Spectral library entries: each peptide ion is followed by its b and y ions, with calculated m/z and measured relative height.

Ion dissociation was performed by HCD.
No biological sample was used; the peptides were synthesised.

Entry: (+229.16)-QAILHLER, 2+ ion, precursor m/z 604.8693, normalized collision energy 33
175.119(100) "y1"
304.162(6) "y2"
358.229(39) "b1"
396.750(75) "b5^2"
417.246(9) "y3"
429.266(33) "b2"
453.292(27) "b6^2"
517.813(37) "b7^2"
542.350(53) "b3"
554.305(18) "y4"
655.434(92) "b4"
667.389(24) "y5"
780.473(18) "y6"
792.493(42) "b5"
851.510(57) "y7"
905.577(21) "b6"
1034.620(44) "b7"

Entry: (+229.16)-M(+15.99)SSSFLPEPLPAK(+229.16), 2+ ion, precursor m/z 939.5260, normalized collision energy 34
376.276(27) "y1"
377.206(8) "b1"
447.313(2) "y2"
464.238(3) "b2"
490.803(1) "y7^2"
544.366(100) "y3"
547.345(1) "y8^2"
551.270(4) "b3"
638.302(6) "b4"
657.450(3) "y4"
754.502(50) "y5"
785.370(18) "b5"
898.454(38) "b6"
980.598(67) "y7"
1093.682(8) "y8"
1124.550(8) "b8"
1240.750(3) "y9"
1327.782(2) "y10"
1334.686(4) "b10"
1414.814(2) "y11"
1501.846(2) "y12"

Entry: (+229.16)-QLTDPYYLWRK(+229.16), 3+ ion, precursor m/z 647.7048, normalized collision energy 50
358.229(100) "b1"
376.276(60) "y1"
471.313(31) "b2"
532.377(2) "y2"
572.361(16) "b3"
627.863(4) "y7^2"
687.387(97) "b4"
718.456(4) "y3"
784.440(5) "b5"
831.540(3) "y4"
947.504(6) "b6"
994.604(3) "y5"
1157.667(2) "y6"
1254.720(7) "y7"

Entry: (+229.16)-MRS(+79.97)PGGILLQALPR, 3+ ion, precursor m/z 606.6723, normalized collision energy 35
175.119(16) "y1"
259.160(14) "b2^2"
272.172(12) "y2"
342.659(100) "b3^2"
385.256(4) "y3"
419.696(15) "b5^2"
448.207(21) "b6^2"
456.293(15) "y4"
504.749(21) "b7^2"
561.291(22) "b8^2"
567.853(8) "y11^2"
584.352(26) "y5"
617.833(11) "b9^2"
681.862(14) "b10^2"
697.436(27) "y6"
717.380(9) "b11^2"
773.923(6) "b12^2"
810.520(23) "y7"
923.604(7) "y8"
980.625(9) "y9"
1037.647(4) "y10"
1134.699(51) "y11"

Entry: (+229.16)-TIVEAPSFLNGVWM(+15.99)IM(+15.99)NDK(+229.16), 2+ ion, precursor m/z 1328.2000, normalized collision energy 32
331.218(22) "b1"
376.276(53) "y1"
444.302(32) "b2"
491.303(7) "y2"
543.370(36) "b3"
605.346(11) "y3"
672.413(78) "b4"
743.450(100) "b5"
752.381(9) "y4"
840.503(3) "b6"
865.465(7) "y5"
927.535(7) "b7"
1074.603(11) "b8"
1187.687(8) "b9"
1198.580(7) "y7"
1301.730(6) "b10"
1457.820(8) "b12"

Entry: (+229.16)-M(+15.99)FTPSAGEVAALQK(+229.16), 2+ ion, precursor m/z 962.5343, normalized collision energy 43
376.276(100) "y1"
377.206(45) "b1"
504.334(56) "y2"
524.274(13) "b2"
617.418(33) "y3"
625.322(9) "b3"
688.456(26) "y4"
759.493(20) "y5"
809.406(2) "b5"
858.561(8) "y6"
880.444(2) "b6"
937.465(1) "b7"
987.604(2) "y7"
1044.625(5) "y8"
1066.508(3) "b8"
1115.662(4) "y9"
1202.694(2) "y10"
1299.747(10) "y11"

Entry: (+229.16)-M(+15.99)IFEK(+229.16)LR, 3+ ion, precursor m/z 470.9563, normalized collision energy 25
175.119(100) "y1"
288.203(6) "y2"
323.234(82) "y3^2"
377.206(9) "b1"
387.755(5) "y4^2"
461.290(10) "y5^2"
490.290(17) "b2"
517.832(23) "y6^2"
562.333(44) "b5^2"
618.875(62) "b6^2"
637.358(5) "b3"
766.401(11) "b4"

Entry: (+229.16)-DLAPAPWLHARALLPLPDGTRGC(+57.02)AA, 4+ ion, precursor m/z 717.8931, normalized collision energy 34
345.197(15) "b1"
452.701(21) "y9^2"
458.281(22) "b2"
486.612(13) "b11^3"
510.291(13) "b12^3"
529.318(77) "b3"
534.245(3) "y5"
547.986(19) "b13^3"
585.680(5) "b14^3"
626.371(8) "b4"
692.314(69) "y7"
697.408(63) "b5"
729.414(11) "b11^2"
764.933(26) "b12^2"
807.341(28) "y8"
819.941(3) "y16^2"
821.475(63) "b13^2"
878.017(54) "b14^2"
888.470(6) "y17^2"
904.394(100) "y9"
926.543(8) "b15^2"
945.012(4) "y18^2"
980.540(6) "b7"
1017.478(7) "y10"
1086.578(5) "y20^2"
1093.624(4) "b8"
1114.531(11) "y11"